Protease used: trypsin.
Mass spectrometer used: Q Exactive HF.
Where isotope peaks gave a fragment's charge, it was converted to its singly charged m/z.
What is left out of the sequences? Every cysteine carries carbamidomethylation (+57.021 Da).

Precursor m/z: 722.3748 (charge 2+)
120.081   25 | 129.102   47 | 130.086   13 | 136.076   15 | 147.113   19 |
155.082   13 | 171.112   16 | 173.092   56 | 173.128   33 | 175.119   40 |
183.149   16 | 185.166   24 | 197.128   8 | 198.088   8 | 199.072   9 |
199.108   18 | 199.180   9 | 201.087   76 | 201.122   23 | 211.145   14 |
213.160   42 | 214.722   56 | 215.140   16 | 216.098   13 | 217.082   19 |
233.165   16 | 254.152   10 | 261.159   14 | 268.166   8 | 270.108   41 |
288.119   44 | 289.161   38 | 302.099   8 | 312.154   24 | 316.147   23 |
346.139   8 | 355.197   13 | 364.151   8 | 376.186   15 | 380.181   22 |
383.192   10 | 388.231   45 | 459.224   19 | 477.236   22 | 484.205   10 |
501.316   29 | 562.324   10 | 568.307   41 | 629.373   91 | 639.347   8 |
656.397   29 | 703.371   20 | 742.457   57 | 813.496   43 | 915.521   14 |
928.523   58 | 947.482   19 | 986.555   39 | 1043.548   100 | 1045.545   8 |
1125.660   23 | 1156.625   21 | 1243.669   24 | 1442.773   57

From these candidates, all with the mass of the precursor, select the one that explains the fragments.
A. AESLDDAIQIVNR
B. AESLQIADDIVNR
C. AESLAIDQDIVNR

A fits best. b and y ions with a match: 13 for A, 9 for B and 9 for C.

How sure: confident
Fragment ions: {"a2": 173.092, "int SL-CO": 173.128, "y1": 175.119, "int IV-CO": 185.166, "int ES-H2O": 199.072, "b2": 201.087, "int SL": 201.122, "int IV": 213.160, "int ES": 217.082, "b3-H2O": 270.108, "b3": 288.119, "y2": 289.161, "int DDA": 302.099, "b4-H2O": 383.192, "y3": 388.231, "y4": 501.316, "y5": 629.373, "y6": 742.457, "y7": 813.496, "y8": 928.523, "y9": 1043.548, "y10": 1156.625, "y11": 1243.669}